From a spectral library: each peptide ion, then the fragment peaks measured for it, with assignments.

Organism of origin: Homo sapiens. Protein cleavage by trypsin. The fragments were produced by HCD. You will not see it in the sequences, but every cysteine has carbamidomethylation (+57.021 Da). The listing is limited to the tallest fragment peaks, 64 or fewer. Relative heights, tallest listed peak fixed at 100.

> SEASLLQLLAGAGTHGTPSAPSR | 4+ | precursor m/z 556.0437
{110.072, 7} (imm. H)
{120.081, 7}
{129.066, 4} (int AG)
{136.076, 5}
{157.133, 3}
{175.119, 6} (y1)
{189.087, 11} (a2)
{195.088, 4} (int HG)
{199.180, 5} (int LL-CO)
{217.082, 12} (b2)
{219.149, 6}
{227.175, 4} (int LL)
{242.149, 9} (int LQ)
{296.134, 3} (int GTH)
{296.198, 4}
{307.666, 6} (y6²⁺)
{341.220, 5}
{342.178, 6} (y3-NH3)
{355.234, 3} (int LLQ)
{359.203, 14} (y3)
{365.190, 6}
{396.198, 3}
{424.195, 5}
{430.238, 4} (y4)
{446.225, 6} (y9-H2O²⁺)
{455.230, 18} (y9²⁺)
{460.240, 4} (a5)
{470.222, 11} (b5-H2O)
{488.234, 15} (b5)
{495.231, 6}
{505.754, 4} (y10²⁺)
{517.273, 6} (y5)
{534.265, 10} (y11²⁺)
{565.296, 4}
{569.783, 11} (y12²⁺)
{582.260, 5}
{583.313, 7} (b6-H2O)
{589.287, 11} (y13-H2O²⁺)
{598.294, 71} (y13²⁺)
{601.318, 18} (b6)
{614.325, 46} (y6)
{615.806, 4}
{616.319, 5}
{624.808, 19} (y14-H2O²⁺)
{633.812, 100} (y14²⁺)
{640.369, 5}
{653.299, 8}
{681.350, 8} (y15-H2O²⁺)
{690.354, 32} (y15²⁺)
{693.353, 4}
{694.346, 4}
{711.367, 18} (b7-H2O)
{715.374, 9} (y7)
{729.377, 17} (b7)
{746.895, 16} (y16²⁺)
{772.394, 45} (y8)
{802.412, 4} (y17-NH3²⁺)
{804.378, 4}
{806.432, 4}
{824.450, 19} (b8-H2O)
{842.461, 17} (b8)
{867.494, 9}
{909.453, 17} (y9)
{1067.515, 4} (y11)
Chance of being right: 99%

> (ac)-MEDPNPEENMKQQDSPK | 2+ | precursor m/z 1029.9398
{156.764, 3}
{167.083, 4}
{174.058, 7} (b1)
{179.325, 4}
{212.104, 24} (int PN)
{214.713, 4}
{227.069, 4} (int ED-H2O)
{244.165, 27} (y2)
{245.077, 12} (int ED)
{294.952, 7}
{310.663, 5}
{331.198, 32} (y3)
{418.131, 6} (b3)
{454.731, 5}
{473.959, 7}
{567.825, 8}
{635.457, 6}
{698.795, 7}
{702.346, 7} (y6)
{715.836, 55} (y12²⁺)
{716.328, 56}
{772.859, 9} (y13²⁺)
{812.868, 19} (y14-NH3²⁺)
{821.382, 77} (y14²⁺)
{821.640, 8}
{821.879, 100} (y14²⁺ 13C)
{830.432, 7} (y7)
{878.904, 9} (y15²⁺)
{967.379, 7}
{1021.434, 9} (p-NH3²⁺)
{1430.644, 22} (y12)
{1431.655, 34} (y12 13C)
{1641.791, 8}
{1642.773, 8}
Chance of being right: 99%

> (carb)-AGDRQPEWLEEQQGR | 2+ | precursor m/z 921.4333
{129.102, 3}
{133.043, 3}
{147.113, 3}
{158.092, 4} (y1-NH3)
{175.119, 18} (y1)
{227.103, 3} (int PE)
{232.140, 2} (y2)
{258.145, 2}
{303.145, 4}
{312.130, 3}
{360.199, 2} (y3)
{371.139, 3}
{383.168, 5}
{400.194, 6} (int DRQ)
{413.181, 2} (int PEW)
{418.241, 4}
{426.173, 3} (b4-NH3)
{440.159, 3}
{443.200, 8} (b4)
{477.258, 4}
{488.257, 10} (y4)
{494.282, 7}
{496.203, 2}
{511.229, 3}
{533.166, 3}
{543.264, 3} (a5)
{554.230, 2} (b5-NH3)
{571.259, 5} (b5)
{592.284, 2}
{617.300, 13} (y5)
{664.297, 3}
{730.375, 2}
{746.342, 6} (y6)
{754.346, 2}
{769.870, 2} (y12-NH3²⁺)
{778.384, 31} (y12²⁺)
{797.352, 9} (b7)
{836.410, 5}
{859.431, 6} (y7)
{876.422, 6}
{878.437, 2}
{890.922, 5}
{899.434, 10}
{899.928, 93}
{904.401, 3}
{911.925, 2}
{912.426, 15} (p-H2O²⁺)
{912.918, 100} (p-NH3²⁺)
{965.454, 7}
{983.435, 5} (b8)
{1022.471, 3}
{1045.508, 11} (y8)
{1096.519, 4} (b9)
{1137.502, 5}
{1225.562, 4} (b10)
{1254.576, 2} (y10-NH3)
{1266.545, 3}
{1271.602, 26} (y10)
{1337.581, 3} (b11-NH3)
{1354.605, 4} (b11)
{1380.630, 3}
{1382.630, 5} (y11-NH3)
{1399.662, 8} (y11)
{1685.718, 2}
Chance of being right: 99%